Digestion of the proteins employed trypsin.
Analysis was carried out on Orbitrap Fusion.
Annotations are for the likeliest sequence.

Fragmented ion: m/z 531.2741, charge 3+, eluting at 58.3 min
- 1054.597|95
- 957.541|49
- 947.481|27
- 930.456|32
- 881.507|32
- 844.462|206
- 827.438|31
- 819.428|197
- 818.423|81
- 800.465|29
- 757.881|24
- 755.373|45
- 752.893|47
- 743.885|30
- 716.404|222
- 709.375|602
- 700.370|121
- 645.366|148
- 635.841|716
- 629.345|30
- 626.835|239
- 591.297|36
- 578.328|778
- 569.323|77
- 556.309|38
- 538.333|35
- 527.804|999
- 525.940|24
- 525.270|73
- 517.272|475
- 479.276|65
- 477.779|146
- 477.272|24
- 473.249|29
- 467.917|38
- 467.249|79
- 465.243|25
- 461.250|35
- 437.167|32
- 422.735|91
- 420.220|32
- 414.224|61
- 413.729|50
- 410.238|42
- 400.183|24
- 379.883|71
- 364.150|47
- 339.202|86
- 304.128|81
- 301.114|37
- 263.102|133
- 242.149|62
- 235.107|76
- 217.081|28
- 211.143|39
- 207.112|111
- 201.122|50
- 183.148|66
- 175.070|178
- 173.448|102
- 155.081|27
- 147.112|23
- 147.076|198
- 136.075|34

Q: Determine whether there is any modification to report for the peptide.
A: No modifications to list.

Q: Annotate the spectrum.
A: 147.076 a2 | 175.070 b2 | 183.148 int(PI-CO) | 207.112 int(SF-CO) | 211.143 int(PI) | 217.081 int(DT) | 235.107 int(SF) | 242.149 int(IQ) | 263.102 int(FD) | 304.128 b3-H2O | 339.202 int(PIQ) | 364.150 int(FDT) | 410.238 int(PIQA) | 413.729 y8-H2O(2+) | 414.224 y8-NH3(2+) | 420.220 y4 | 422.735 y8(2+) | 437.167 b4 | 473.249 y13(3+) | 479.276 y9(2+) | 517.272 y5 | 525.270 parent-H2O(3+) | 527.804 y10(2+) | 538.333 int(PIQAK) | 569.323 y11-H2O(2+) | 578.328 y11(2+) | 626.835 y12-H2O(2+) | 635.841 y12(2+) | 645.366 y6 | 700.370 y13-H2O(2+) | 709.375 y13(2+) | 716.404 y7 | 743.885 y14-H2O(2+) | 752.893 y14(2+) | 827.438 y8-NH3 | 844.462 y8 | 957.541 y9 | 1054.597 y10

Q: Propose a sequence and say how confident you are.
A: SSFDTPIQAKPTSGR (high)